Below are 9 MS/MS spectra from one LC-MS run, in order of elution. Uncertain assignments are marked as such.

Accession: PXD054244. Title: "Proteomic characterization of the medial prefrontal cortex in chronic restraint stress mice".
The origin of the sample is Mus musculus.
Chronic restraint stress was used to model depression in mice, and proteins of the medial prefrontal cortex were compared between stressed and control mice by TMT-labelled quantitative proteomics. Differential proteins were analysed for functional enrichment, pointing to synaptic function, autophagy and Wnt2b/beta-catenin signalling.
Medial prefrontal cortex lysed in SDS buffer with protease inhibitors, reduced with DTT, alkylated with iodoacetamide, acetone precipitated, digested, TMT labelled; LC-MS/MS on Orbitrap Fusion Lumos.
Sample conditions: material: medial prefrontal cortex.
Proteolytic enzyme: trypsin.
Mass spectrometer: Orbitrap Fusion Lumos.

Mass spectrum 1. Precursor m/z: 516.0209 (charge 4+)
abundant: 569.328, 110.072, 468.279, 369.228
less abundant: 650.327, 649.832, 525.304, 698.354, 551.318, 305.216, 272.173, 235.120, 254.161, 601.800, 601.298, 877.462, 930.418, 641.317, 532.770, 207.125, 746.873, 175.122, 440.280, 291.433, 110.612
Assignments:
- 569.33: b2
- 110.07: Imm-H
- 468.28: b1
- 369.23: y3
- 649.83: y11^2+
- 698.35: y12^2+
- 551.32: b2-H2O
- 305.22: whole tag
- 272.17: y2
- 235.12: int(PH)
- 254.16: y2-H2O
- 601.80: y10^2+ iso1
- 601.30: y10^2+
- 641.32: y11-NH3^2+
- 532.77: y9^2+
- 207.13: int(PH-CO)
- 746.87: y13^2+
- 440.28: a1
Sequence: [TMTpro]-YTPPPHHSGREEPRP
How sure: 0.99

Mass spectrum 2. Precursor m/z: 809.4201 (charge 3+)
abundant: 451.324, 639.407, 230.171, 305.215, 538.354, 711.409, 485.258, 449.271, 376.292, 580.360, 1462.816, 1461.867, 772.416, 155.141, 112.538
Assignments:
- 451.32: y1
- 305.22: whole tag
- 711.41: y3
- 449.27: b2
- 580.36: y2
- 772.42: b5
Sequence: [TMTpro]-SGPPEGGTVATQEAEMEK[TMTpro]
How sure: 0.90

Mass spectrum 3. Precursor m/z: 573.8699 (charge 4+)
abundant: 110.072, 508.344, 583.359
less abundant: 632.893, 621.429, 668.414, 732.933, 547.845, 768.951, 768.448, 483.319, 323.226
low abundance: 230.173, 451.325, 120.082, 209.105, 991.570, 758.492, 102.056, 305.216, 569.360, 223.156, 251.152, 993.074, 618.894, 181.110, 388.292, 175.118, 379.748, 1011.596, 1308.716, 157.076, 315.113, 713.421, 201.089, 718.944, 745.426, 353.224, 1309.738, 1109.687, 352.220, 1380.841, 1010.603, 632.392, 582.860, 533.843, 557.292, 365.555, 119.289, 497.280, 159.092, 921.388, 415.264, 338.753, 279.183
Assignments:
- 110.07: Imm-H
- 508.34: y2
- 621.43: y3
- 451.33: y1
- 758.49: y4
- 305.22: whole tag
- 569.36: prec-H2O^4+
- 379.75: y4^2+
- 582.86: y8^2+
Sequence: [TMTpro]-LLGNTIVIVLGHHLGK[TMTpro]
How sure: 0.90

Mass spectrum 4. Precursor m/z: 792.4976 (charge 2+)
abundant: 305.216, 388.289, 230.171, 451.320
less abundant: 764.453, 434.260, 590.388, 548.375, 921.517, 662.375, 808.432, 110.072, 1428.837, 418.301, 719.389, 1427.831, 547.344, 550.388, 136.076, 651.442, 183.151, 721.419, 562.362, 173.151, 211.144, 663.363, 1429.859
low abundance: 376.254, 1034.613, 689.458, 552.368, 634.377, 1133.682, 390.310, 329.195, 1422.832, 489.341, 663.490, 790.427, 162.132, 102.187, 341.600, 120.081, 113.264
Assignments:
- 305.22: whole tag
- 451.32: y1
- 434.26: b1
- 921.52: b6
- 808.43: b5
- 547.34: b2
- 550.39: y2
- 721.42: b4
- 1034.61: b7
- 634.38: b3
- 1133.68: b8
- 790.43: b5-H2O
Sequence: [TMTpro]-EISSSLLVK[TMTpro]
How sure: 0.99

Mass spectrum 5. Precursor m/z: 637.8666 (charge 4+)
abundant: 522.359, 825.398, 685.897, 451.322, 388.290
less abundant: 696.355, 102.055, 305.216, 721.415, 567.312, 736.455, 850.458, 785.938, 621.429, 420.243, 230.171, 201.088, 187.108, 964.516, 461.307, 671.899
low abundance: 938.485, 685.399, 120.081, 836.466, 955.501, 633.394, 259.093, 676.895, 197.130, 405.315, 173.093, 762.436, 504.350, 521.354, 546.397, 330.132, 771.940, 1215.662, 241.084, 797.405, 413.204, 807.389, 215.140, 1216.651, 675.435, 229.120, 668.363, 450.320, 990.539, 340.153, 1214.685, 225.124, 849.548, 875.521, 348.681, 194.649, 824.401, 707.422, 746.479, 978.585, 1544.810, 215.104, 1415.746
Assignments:
- 522.36: y2
- 825.40: b4
- 685.90: b6^2+
- 451.32: y1
- 696.36: b3
- 102.06: Imm-E
- 305.22: whole tag
- 721.42: b7^2+
- 567.31: b2
- 736.46: y4
- 850.46: b9^2+
- 785.94: b8^2+
- 621.43: y3
- 420.24: b1
- 201.09: int(AE)
- 187.11: int(DV-CO)
- 964.52: b11^2+
- 938.49: b5
- 120.08: Imm-F
- 633.39: int(K[TMTpro]AE)
- 259.09: int(EE)
- 676.90: b6-H2O^2+
- 173.09: int(AE-CO)
- 762.44: int(K[TMTpro]AEE)
- 504.35: y2-H2O
- 546.40: int(LK[TMTpro])
- 330.13: int(AEE)
- 241.08: int(EE-H2O)
- 797.41: a4
- 807.39: b4-H2O
- 675.44: int(ELK[TMTpro])
- 229.12: int(ID)
- 668.36: a3
- 849.55: y5
- 746.48: int(ELK[TMTpro]A)
- 978.59: y6
- 215.10: int(DV)
Sequence: [TMTpro]-DFEELK[TMTpro]AEEIDVAK[TMTpro]
How sure: 0.99

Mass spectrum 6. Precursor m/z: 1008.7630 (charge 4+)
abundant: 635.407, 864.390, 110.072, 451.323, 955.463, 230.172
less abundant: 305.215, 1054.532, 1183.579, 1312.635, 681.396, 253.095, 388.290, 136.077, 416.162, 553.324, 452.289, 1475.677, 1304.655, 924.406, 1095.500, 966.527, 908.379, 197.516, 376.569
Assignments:
- 635.41: y3
- 864.39: b11^2+
- 110.07: Imm-H
- 451.32: y1
- 955.46: b5
- 305.22: whole tag
- 1054.53: b6
- 1183.58: b7
- 1312.64: b8
- 681.40: b3
- 253.10: int(HD)
- 136.08: Imm-Y
- 553.32: b2
- 452.29: b1
- 1475.68: b9
Sequence: [TMTpro]-FTQC[Carbamidomethyl]NVEEYHDFLNSGGGAC[Carbamidomethyl]LFNK[TMTpro]PSK[TMTpro]
How sure: 0.90

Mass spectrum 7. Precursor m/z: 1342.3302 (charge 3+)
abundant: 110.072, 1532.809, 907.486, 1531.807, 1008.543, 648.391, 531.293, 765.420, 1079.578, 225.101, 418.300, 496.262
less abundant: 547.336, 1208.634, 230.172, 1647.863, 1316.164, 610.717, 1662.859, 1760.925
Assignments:
- 110.07: Imm-H
- 1532.81: y14 iso1
- 907.49: b5
- 1531.81: y14
- 1008.54: b6
- 648.39: b3
- 765.42: y7
- 1079.58: b7
- 225.10: int(SH)
- 418.30: b1
- 547.34: b2
- 1208.63: b8
Sequence: [TMTpro]-LETMQTAESESAMESHSLLNPNLQQGEGVLSSFR
How sure: 0.90

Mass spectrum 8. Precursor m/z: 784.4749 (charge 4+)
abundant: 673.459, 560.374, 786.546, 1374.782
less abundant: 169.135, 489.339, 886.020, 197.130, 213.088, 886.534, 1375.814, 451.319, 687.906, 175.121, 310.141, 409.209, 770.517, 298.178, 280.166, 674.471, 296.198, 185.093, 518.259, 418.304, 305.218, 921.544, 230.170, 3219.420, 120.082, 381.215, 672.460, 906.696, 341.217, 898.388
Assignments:
- 673.46: b4
- 560.37: b3
- 786.55: b5
- 1374.78: y9
- 169.14: int(PV-CO)
- 489.34: b2
- 886.02: y13^2+
- 197.13: int(PV)
- 213.09: int(PD)
- 687.91: y9^2+
- 175.12: y1
- 310.14: int(PDP)
- 409.21: int(PDPV)
- 298.18: int(PSI)
- 280.17: int(PSI-H2O)
- 296.20: int(PVV)
- 185.09: int(PS)
- 518.26: y4
- 418.30: b1
- 305.22: whole tag
- 921.54: y14^2+
Sequence: [TMTpro]-LAAIIPDPVVAPSIVPVLK[TMTpro]DEVDR
How sure: 0.90

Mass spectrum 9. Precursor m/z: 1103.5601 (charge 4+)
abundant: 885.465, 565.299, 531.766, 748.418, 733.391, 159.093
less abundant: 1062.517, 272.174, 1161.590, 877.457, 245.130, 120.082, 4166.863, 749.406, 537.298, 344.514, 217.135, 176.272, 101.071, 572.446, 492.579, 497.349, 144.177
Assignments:
- 885.47: y7
- 565.30: b2
- 748.42: y6
- 733.39: b4
- 159.09: Imm-W
- 1062.52: b8
- 272.17: y2
- 1161.59: b9
- 877.46: b6
- 245.13: int(PF)
- 120.08: Imm-F
- 537.30: a2
- 217.14: int(PF-CO)
- 101.07: Imm-Q
Sequence: [TMTpro]-MEPAGSQGVWGLDDFQFLPFIWGSSQLIDHPHLEPR
How sure: 0.60